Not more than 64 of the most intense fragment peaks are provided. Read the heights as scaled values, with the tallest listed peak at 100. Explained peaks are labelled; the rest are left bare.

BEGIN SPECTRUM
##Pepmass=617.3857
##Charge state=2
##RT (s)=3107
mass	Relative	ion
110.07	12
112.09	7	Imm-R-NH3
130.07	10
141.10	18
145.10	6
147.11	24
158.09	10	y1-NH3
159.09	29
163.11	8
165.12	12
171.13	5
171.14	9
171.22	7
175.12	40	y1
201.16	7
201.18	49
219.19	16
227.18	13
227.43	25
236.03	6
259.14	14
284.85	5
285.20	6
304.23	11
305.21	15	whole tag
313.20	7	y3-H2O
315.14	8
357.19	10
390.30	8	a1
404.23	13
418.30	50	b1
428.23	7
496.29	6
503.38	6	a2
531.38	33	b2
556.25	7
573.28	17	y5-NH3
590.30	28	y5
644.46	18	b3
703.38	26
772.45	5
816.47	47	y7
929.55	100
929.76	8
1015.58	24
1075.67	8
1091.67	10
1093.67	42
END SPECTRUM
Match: [iTRAQ8plex]-LILQMVGR 0.45
Neutral mass: 1232.757 Da

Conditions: Sample origin: Capra hircus. The sample: strain: Anhui white goat; material: ovary; itraq mix: prepubertal and pubertal ovaries. Cleaved with trypsin. Instrument used: Q Exactive HF.